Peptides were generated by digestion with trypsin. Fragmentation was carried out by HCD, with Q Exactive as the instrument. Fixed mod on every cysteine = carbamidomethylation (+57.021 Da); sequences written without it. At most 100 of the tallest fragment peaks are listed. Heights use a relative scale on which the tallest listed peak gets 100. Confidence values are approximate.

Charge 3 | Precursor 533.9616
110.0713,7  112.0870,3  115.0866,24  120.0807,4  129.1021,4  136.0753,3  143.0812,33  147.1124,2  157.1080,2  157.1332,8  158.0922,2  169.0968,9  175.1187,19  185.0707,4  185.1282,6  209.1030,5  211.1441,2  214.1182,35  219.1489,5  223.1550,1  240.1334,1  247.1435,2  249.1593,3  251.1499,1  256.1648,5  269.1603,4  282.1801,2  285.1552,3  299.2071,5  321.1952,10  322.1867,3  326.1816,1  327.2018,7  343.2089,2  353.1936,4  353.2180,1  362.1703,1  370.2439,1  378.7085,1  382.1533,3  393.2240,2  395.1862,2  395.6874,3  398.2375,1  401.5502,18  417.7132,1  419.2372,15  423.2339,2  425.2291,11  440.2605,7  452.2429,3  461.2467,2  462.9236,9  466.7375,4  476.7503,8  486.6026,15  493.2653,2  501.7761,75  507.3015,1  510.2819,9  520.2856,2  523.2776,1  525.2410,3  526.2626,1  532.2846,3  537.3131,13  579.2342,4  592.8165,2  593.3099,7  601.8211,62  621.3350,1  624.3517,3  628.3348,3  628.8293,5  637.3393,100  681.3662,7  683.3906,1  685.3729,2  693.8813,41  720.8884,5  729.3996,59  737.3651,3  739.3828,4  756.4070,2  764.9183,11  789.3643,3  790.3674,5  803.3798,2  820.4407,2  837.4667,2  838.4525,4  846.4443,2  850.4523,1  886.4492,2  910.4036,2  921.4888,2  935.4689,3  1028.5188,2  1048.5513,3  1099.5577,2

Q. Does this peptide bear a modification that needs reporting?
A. No, none.

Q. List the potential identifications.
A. AAALAHLDRGSPPPAR
Conf.: 99%

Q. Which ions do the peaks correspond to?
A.
637.34 y12^2
601.82 y11^2
729.40 y14^2
693.88 y13^2
214.12 b3
143.08 b2
115.09 a2
175.12 y1
419.24 y8^2
486.60 y14^3
537.31 y5
764.92 y15^2
169.10 int(PA)
462.92 y13^3
510.28 y15^3
157.13 int(AL-CO)
476.75 y9^2
593.31 y11-NH3^2
110.07 H immonium
440.26 y4
681.37 y7
327.20 b4
185.13 int(AL)
209.10 int(AH)
628.83 y12-NH3^2
299.21 a4
720.89 y14-NH3^2
256.16 int(AAL)
269.16 y5^2
1048.55 y10-NH3
935.47 y9-NH3
532.28 b11^2
112.09 R-NH3 immonium
322.19 int(LAH)
628.33 y12-H2O^2
343.21 y3
520.29 y5-NH3
158.09 y1-NH3
837.47 y8
820.44 y8-NH3
393.22 int(ALAH)
157.11 y1-H2O
592.82 y11-H2O^2
756.41 y15-NH3^2
423.23 y4-NH3
685.37 y13-NH3^2
370.24 a5
523.28 b11-H2O^2
398.24 b5
251.15 int(HL)
223.16 int(HL-CO)
326.18 y3-NH3